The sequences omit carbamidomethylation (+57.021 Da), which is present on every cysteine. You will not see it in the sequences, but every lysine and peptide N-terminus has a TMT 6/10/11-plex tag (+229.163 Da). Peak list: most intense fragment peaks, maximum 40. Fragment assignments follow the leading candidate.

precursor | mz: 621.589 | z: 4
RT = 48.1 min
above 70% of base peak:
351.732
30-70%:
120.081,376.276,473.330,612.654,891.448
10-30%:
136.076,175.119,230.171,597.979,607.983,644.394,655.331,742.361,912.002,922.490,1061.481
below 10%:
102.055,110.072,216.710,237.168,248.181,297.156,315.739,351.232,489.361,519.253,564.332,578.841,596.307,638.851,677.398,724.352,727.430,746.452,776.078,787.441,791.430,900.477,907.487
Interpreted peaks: nothing assigned
Best hit: no peptide assigned

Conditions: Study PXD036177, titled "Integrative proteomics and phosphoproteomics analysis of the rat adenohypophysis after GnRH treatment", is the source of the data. The sample comes from Rattus norvegicus. Sample conditions: material: adenohypophysis; multiplexed conditions: negative control and GnRH (gonadorelin) treated. Protein digestion was performed with trypsin. Spectra from Q Exactive HF, fragmentation method HCD.